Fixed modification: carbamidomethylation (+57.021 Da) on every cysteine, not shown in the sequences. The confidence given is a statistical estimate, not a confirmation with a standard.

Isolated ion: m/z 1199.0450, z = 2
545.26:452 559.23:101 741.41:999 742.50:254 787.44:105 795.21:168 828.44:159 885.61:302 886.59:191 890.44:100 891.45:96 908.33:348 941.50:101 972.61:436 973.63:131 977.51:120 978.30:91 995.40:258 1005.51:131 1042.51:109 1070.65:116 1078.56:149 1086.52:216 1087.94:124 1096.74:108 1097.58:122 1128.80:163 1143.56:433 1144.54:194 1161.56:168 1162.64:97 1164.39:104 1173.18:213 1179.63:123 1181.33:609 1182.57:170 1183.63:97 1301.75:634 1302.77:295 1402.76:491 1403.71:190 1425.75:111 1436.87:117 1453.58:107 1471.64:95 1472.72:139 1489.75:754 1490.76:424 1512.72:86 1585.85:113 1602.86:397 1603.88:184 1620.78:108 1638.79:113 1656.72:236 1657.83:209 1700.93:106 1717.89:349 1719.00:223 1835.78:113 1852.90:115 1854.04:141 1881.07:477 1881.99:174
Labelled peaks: y6+ 741.41 | y15+ 1489.75 | y13+ 1301.75 | y14+ 1402.76 | y18+ 1881.07 | y4+ 545.26 | y9+ 972.61 | y11+ 1143.56 | y15+ isotope 1490.76 | y16+ 1602.86 | y17+ 1717.89 | b8+ 908.33 | y8+ 885.61 | y13+ isotope 1302.77 | b9+ 995.40 | y6+ isotope 742.50 | b17+ 1656.72 | y17+ isotope 1719.00 | y10+ 1086.52 | b17+ isotope 1657.83 | y11+ isotope 1144.54 | y8+ isotope 886.59 | y14+ isotope 1403.71 | y16+ isotope 1603.88 | y18+ isotope 1881.99 | b7+ 795.21 | y7+ 828.44 | b10-H2O+ 1078.56 | b19+ isotope 1854.04 | y15-NH3+ 1472.72 | y9+ isotope 973.63 | b11-H2O+ 1179.63 | b9-H2O+ 977.51 | y20++ 1070.65 | b19+ 1852.90 | b17-H2O+ 1638.79 | b19-NH3+ 1835.78 | y16-NH3+ 1585.85 | b14+ 1425.75 | b10+ 1096.74 | y17-NH3+ 1700.93 | b8-H2O+ 890.44 | y15-H2O+ 1471.64 | b15+ 1512.72
Suggested sequence: GEAMQYDLSTTGGNSGSPVFNEK[Label:13C(6)15N(2)]
Confidence: 99%
Competing matches: none in contention
Cleavages seen: 14 of 22 | Precursor neutral mass: 2396.075 Da

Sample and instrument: Taxon: Staphylococcus aureus subsp. aureus str. Newman. Peptides were produced with trypsin as the protease. Fragmentation was carried out by CID. Fragment masses are of low resolution, good to about 0.5 m/z.